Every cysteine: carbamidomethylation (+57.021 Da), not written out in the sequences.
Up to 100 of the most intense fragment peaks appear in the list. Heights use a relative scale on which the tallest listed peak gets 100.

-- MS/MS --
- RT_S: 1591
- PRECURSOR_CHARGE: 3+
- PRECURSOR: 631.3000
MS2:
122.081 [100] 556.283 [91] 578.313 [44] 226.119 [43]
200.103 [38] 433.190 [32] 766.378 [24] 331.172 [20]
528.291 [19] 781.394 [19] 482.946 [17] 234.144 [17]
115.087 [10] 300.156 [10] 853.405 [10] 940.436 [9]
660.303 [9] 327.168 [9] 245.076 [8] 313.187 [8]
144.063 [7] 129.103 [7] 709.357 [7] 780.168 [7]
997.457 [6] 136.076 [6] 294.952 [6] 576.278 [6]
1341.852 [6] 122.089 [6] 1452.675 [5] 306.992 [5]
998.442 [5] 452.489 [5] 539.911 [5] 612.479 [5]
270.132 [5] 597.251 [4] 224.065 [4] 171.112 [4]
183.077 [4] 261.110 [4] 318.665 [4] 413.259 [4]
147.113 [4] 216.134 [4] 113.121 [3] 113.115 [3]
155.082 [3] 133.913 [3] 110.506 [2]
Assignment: SSRPQPQNGSSGMGSTVSK
Chance of being right: 99%
Other candidates: nothing close
PTMs: none; Formula: C74H126N26O30S; Calculated monoisotopic mass: 1890.8854 Da; Precursor error: -3.8 ppm; Bonds covered: 12 of 18; Protein match: Replication protein A 70 kDa DNA-binding subunit (RPA1, P27694); Residues: 139-157; Order not shown by the fragments: S1-R3, P4-Q5, G14-V17
Annotated peaks: 129.10: y1-H2O | 147.11: y1 | 216.13: y2-H2O | 226.12: int(PQ) | 234.14: y2 | 270.13: b5-NH3++ | 327.17: b6++ | 331.17: b3 | 528.29: a5 | 556.28: b5 | 578.31: y6 | 660.30: y14-NH3++ | 709.36: y7 | 766.38: y8 | 781.39: b7 | 853.41: y9 | 940.44: y10 | 997.46: y11

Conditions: Species sampled: Homo sapiens. The spectra were recorded with HCD fragmentation.